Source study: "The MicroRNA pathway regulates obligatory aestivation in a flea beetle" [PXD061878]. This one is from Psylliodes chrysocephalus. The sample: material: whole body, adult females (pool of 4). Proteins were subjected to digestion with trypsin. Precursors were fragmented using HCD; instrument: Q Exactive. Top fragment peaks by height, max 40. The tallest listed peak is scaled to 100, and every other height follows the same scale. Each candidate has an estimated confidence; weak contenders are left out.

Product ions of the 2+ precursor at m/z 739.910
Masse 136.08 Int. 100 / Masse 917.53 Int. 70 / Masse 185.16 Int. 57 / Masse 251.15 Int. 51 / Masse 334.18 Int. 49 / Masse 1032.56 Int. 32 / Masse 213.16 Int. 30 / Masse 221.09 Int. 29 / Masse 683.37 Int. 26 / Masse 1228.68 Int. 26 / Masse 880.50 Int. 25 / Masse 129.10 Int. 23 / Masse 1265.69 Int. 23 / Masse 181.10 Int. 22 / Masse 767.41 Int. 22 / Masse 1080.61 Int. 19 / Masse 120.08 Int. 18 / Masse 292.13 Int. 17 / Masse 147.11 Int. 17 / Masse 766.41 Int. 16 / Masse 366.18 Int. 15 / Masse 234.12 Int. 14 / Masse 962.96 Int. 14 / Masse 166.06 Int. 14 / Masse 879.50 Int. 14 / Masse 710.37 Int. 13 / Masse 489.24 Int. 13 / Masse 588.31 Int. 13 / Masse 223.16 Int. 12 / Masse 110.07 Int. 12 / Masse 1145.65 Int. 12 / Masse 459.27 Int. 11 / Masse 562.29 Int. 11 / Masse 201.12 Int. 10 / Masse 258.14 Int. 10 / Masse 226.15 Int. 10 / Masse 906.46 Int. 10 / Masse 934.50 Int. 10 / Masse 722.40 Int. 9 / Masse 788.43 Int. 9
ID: LHDALDQLLALEK - 90%
Chemical formula: C66H111N17O21
Calculated monoisotopic mass: 1477.8140 Da
Share of listed intensity explained: 22%
Organism: Psylliodes chrysocephalus
Ions assigned: 110.07: imm(H), 129.10: y1-H2O, 147.11: y1, 223.16: a2, 251.15: b2, 258.14: y2-H2O, 366.18: b3, 683.37: y12²⁺, 906.46: b8, 1228.68: y11
Probably co-isolated: YGLLDPTTGSLITK (2+), giving 221.09: b2, 334.18: b3, 562.29: b5, 917.53: y9, 1032.56: y10, 1145.65: y11